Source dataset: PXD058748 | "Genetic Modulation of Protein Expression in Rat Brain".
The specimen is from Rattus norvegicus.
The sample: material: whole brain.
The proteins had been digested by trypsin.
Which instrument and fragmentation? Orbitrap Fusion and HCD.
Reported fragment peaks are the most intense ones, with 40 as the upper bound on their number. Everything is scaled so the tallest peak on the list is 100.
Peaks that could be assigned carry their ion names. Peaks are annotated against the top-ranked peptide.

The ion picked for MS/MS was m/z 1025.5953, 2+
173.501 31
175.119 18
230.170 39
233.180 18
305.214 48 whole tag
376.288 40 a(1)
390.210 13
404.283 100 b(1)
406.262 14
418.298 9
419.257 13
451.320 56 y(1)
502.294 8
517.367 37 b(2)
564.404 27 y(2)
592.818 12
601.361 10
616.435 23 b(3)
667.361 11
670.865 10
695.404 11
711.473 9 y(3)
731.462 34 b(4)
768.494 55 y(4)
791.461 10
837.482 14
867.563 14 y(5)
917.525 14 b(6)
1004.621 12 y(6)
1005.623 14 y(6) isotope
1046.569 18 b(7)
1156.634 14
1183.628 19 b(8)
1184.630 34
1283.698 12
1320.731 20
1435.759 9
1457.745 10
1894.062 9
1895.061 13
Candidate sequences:
#1 [TMTpro]-VLVDGEEHVGFLK[TMTpro]: very high
Mods: a TMTpro tag on the N-terminus and a TMTpro tag on K13
Calculated monoisotopic mass: 2049.1756 Da
Precursor error: +0.2 ppm
Share of listed intensity explained: 59%
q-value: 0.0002
Source protein: Endoplasmic reticulum membrane protein complex subunit 7 (Emc7, A6HP51)
Position in protein: 66-78
Taxon: Rattus norvegicus
Residues whose order the peaks leave open: G5-E6